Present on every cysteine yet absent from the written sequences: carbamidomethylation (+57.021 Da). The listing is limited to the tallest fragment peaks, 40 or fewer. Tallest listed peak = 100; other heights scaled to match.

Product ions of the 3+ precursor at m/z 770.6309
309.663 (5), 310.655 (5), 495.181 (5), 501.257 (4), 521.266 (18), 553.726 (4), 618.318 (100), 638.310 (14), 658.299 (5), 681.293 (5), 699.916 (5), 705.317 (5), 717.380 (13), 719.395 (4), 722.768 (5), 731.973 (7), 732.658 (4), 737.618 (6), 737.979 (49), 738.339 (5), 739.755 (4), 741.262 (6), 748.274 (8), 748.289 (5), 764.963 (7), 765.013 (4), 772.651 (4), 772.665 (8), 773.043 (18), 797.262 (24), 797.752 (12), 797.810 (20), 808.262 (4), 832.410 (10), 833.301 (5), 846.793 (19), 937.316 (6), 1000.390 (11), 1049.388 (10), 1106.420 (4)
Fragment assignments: y(6)^2 at 309.66, b(4) at 495.18, y(5) at 521.27, y(6) at 618.32, y(12)^2 at 638.31, y(18)^3 at 699.92, y(7) at 717.38, y(19)^3 at 737.62, precursor-H3PO4^3 at 737.98, b(12)^2 at 739.76, b(13)-H3PO4^2 at 748.27, precursor-NH3^3 at 764.96, b(13)^2 at 797.26, b(14)-H3PO4^2 at 797.81, b(7)-H3PO4 at 808.26, y(8) at 832.41, b(14)^2 at 846.79, b(8)-H3PO4 at 937.32, y(18)-H3PO4^2 at 1000.39, y(18)^2 at 1049.39
Call: VLS[Phospho]DS[Phospho]EDEEKDADVPGTSTR (90%)
Mods: phosphorylation on S3 and phosphorylation on S5; Molecular formula: C86H142N24O46P2; Bonds covered: 8 of 19; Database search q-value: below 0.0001; Observed mass: 2308.871 Da; Residues whose order the peaks leave open: S3-D4, S5-E8, E9-A12, G16-R20

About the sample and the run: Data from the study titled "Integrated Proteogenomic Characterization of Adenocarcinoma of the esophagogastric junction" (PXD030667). The sample analysed here came from Homo sapiens. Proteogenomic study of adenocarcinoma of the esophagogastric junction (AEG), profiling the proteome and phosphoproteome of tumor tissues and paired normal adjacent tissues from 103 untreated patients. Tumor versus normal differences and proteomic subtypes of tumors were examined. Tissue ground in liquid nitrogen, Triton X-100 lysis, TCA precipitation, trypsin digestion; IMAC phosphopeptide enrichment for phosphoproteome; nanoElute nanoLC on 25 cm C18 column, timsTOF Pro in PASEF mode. Protease: trypsin.